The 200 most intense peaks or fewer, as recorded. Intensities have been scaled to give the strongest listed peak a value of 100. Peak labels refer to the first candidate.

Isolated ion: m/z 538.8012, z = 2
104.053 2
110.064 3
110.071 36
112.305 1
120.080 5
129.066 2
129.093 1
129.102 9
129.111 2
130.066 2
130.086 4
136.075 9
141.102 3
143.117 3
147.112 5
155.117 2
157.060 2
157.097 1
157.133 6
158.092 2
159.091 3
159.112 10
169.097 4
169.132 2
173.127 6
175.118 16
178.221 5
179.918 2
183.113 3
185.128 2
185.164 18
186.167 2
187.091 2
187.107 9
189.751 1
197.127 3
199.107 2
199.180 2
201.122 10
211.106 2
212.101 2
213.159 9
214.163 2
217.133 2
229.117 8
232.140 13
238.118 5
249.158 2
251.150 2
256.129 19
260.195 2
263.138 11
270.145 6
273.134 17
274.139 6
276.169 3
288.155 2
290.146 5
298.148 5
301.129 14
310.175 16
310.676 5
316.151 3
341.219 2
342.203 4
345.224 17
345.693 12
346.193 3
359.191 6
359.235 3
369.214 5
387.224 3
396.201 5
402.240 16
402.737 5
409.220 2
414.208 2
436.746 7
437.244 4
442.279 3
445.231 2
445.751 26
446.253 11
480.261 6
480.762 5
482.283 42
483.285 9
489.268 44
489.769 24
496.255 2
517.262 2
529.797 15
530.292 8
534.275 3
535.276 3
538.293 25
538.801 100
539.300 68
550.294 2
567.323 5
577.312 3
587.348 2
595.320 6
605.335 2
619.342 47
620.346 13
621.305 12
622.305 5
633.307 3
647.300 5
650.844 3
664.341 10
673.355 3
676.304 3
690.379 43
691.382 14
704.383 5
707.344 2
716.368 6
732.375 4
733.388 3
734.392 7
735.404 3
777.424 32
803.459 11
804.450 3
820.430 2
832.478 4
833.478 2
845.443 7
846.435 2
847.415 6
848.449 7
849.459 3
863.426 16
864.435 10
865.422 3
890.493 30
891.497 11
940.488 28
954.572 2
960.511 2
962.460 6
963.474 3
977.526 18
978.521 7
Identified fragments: [(175.12, "y1+ +R"), (232.14, "y2+ +G"), (345.22, "y3+ +L"), (482.28, "y4+ +H"), (619.34, "y5+ +H"), (310.18, "y5++"), (690.38, "y6+ +A"), (345.69, "y6++"), (803.46, "y7+ +L"), (890.49, "y8+ +S"), (445.75, "y8++"), (977.53, "y9+ +S"), (489.27, "y9++"), (187.11, "b2+ +VS"), (387.22, "b4+ +SL"), (595.32, "b6+ +AH"), (732.38, "b7+ +H"), (158.09, "y1-NH3+"), (673.36, "y6-NH3+"), (436.75, "y8-H2O++"), (480.26, "y9-H2O++"), (169.10, "b2-H2O+"), (256.13, "b3-H2O+"), (369.21, "b4-H2O+"), (577.31, "b6-H2O+"), (159.11, "a2+"), (567.32, "a6+"), (704.38, "a7+"), (529.80, "p-H2O++"), (530.29, "p-NH3++"), (538.80, "p++"), (157.13, "internal-LA-CO"), (173.13, "internal-SL-CO"), (183.11, "internal-SL-H2O"), (185.13, "internal-LA"), (201.12, "internal-SL"), (251.15, "internal-HL"), (270.15, "internal-SSL-H2O"), (288.16, "internal-SSL"), (359.19, "internal-SSLA"), (409.22, "internal-SLAH"), (445.23, "internal-HHLG"), (110.07, "Imm-H"), (310.68, "y5++ M+1"), (346.19, "y6++ M+1"), (437.24, "y8-H2O++ M+1"), (446.25, "y8++ M+1"), (480.76, "y9-H2O++ M+1"), (483.29, "y4+ M+1"), (489.77, "y9++ M+1"), (539.30, "p++ M+1"), (620.35, "y5+ M+1"), (691.38, "y6+ M+1"), (891.50, "y8+ M+1"), (978.52, "y9+ M+1")]
Top hit: VSSLAHHLGR
Estimated confidence: very high
Chemical formula: C46H77N17O13 | Calculated monoisotopic mass: 1075.5887 Da | Precursor mass error: -0.8 ppm | Explained intensity: 63% | Bond coverage: 9 of 9 | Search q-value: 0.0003 | Protein match: Retinol dehydrogenase 11 (RDH11, Q8TC12) | Taxon: Homo sapiens | Observed mass: 1075.588 Da | Peptide ends: one end was not made by the enzyme | Order not shown by the fragments: none

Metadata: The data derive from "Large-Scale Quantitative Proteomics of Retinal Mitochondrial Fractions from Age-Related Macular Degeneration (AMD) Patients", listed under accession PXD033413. The sample is from Homo sapiens. Conditions of this sample: material: retinal pigment epithelium, organelle-enriched fraction; clinical group: early AMD (Minnesota Grading System stage 2). Cleavage enzyme: trypsin. The measurements were made on Orbitrap Fusion Lumos.